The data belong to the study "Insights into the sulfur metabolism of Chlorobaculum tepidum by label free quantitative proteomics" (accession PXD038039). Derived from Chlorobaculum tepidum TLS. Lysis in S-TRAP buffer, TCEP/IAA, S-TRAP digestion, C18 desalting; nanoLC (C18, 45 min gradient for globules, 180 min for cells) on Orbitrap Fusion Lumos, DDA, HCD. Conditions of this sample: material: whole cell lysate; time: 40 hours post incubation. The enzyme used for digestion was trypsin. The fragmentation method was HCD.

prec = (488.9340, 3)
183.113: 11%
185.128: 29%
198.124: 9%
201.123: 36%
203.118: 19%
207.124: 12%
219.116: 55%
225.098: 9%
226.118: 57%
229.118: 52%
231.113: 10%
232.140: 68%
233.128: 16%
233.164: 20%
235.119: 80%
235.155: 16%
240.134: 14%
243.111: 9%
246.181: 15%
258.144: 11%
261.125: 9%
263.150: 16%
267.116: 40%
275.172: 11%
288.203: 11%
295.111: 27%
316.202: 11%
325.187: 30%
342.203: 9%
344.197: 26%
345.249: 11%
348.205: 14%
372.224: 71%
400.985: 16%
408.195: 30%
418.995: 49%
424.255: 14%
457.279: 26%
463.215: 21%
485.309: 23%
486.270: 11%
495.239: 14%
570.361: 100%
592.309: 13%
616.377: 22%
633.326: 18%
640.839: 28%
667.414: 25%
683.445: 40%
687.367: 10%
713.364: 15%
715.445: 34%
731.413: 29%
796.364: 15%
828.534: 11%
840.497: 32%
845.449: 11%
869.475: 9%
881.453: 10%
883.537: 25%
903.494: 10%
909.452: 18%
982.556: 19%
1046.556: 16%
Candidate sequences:
- ALPHLM(+15.99)VSDLPQK - fairly confident, 90%
Modifications: oxidation on M6; Bonds covered: 7 of 12; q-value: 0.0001; Protein: Glutamate racemase (murI, Q8KFN8); Organism: Chlorobaculum tepidum; Observed mass: 1463.780 Da; Residues the ladder does not order: A1-L2, L5-V7, S8-D9, Q12-K13
Peak assignments:
183.113: 11% <?>
185.128: 29% <b2+>
198.124: 9% <?>
201.123: 36% <?>
203.118: 19% <?>
207.124: 12% <?>
219.116: 55% <?>
225.098: 9% <?>
226.118: 57% <?>
229.118: 52% <?>
231.113: 10% <?>
232.140: 68% <?>
233.128: 16% <?>
233.164: 20% <?>
235.119: 80% <?>
235.155: 16% <?>
240.134: 14% <?>
243.111: 9% <?>
246.181: 15% <?>
258.144: 11% <y2-NH3+>
261.125: 9% <?>
263.150: 16% <?>
267.116: 40% <?>
275.172: 11% <y2+>
288.203: 11% <?>
295.111: 27% <?>
316.202: 11% <?>
325.187: 30% <?>
342.203: 9% <?>
344.197: 26% <?>
345.249: 11% <?>
348.205: 14% <?>
372.224: 71% <y3+>
400.985: 16% <?>
408.195: 30% <?>
418.995: 49% <?>
424.255: 14% <?>
457.279: 26% <?>
463.215: 21% <?>
485.309: 23% <y4+>
486.270: 11% <?>
495.239: 14% <?>
570.361: 100% <?>
592.309: 13% <y10++>
616.377: 22% <?>
633.326: 18% <?>
640.839: 28% <y11++>
667.414: 25% <?>
683.445: 40% <?>
687.367: 10% <y6+>
713.364: 15% <?>
715.445: 34% <?>
731.413: 29% <?>
796.364: 15% <?>
828.534: 11% <?>
840.497: 32% <?>
845.449: 11% <?>
869.475: 9% <y8-CH4SO+>
881.453: 10% <?>
883.537: 25% <?>
903.494: 10% <?>
909.452: 18% <?>
982.556: 19% <y9-CH4SO+>
1046.556: 16% <y9+>
Probable second peptide in the scan: M(+15.99)FLPQVVK [z=2] - 246.181 -> y2+ | 295.111 -> b2+ | 345.249 -> y3+ | 408.195 -> b3+ | 570.361 -> y5+ | 683.445 -> y6+